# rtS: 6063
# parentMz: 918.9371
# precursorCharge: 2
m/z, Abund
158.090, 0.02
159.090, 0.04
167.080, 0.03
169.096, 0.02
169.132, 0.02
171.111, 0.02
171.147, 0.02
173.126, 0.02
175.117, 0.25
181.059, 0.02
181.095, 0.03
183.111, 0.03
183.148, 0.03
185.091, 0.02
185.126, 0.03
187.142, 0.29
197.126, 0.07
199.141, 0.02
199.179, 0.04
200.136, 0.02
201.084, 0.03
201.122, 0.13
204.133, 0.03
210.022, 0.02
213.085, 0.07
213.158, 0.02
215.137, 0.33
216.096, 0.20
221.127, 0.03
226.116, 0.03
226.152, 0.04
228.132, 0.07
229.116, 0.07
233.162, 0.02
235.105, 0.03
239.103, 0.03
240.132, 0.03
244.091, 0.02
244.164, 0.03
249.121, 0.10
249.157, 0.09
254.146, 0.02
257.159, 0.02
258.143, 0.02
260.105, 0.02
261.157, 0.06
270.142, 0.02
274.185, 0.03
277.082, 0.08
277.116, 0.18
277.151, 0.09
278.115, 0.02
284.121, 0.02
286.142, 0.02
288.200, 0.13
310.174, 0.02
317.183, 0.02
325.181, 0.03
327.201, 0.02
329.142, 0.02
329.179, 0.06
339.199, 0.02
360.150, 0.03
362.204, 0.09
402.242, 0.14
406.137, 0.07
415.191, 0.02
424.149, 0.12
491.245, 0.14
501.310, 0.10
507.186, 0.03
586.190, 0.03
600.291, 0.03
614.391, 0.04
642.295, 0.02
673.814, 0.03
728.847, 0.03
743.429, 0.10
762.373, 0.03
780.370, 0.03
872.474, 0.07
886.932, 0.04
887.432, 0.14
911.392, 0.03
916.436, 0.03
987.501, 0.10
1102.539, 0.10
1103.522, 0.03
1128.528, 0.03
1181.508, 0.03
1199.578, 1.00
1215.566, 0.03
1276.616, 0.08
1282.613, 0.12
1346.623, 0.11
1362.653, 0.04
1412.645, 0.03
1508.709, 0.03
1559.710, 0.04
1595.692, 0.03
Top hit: TLFEM[+15.9949]PDDEEIVQVR
ID confidence: 99%
Other candidates: none
Mods: oxidation on M5
Monoisotopic mass: 1835.8611 Da
Precursor mass error: -0.8 ppm
Explained intensity: 61%
Bonds covered: 12 of 14
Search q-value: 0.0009
Measured neutral mass: 1835.860 Da
What each peak is:
* 175.12 = y1
* 274.19 = y2
* 402.24 = y3
* 501.31 = y4
* 614.39 = y5
* 743.43 = y6
* 872.47 = y7
* 987.50 = y8
* 1199.58 = y10
* 600.29 = y10++
* 1346.62 = y11
* 673.81 = y11++
* 215.14 = b2
* 362.20 = b3
* 491.25 = b4
* 158.09 = y1-NH3
* 257.16 = y2-NH3
* 1282.61 = y11-CH4SO
* 197.13 = b2-H2O
* 187.14 = a2
* 886.93 = prec-CH4SO++
* 185.09 = PD-CO internal
* 200.14 = VQ-CO internal
* 213.09 = PD internal
* 213.16 = IV internal
* 228.13 = VQ internal
* 233.16 = LF-CO internal
* 249.12 = FE-CO internal
* 261.16 = LF internal
* 277.08 = EM[+15.9949] internal
* 277.12 = FE internal
* 327.20 = VQV internal
* 406.14 = FEM[+15.9949]-H2O internal
* 424.15 = FEM[+15.9949] internal
* 586.19 = PDDEE internal

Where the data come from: The protease here was trypsin. Instrument = Q Exactive.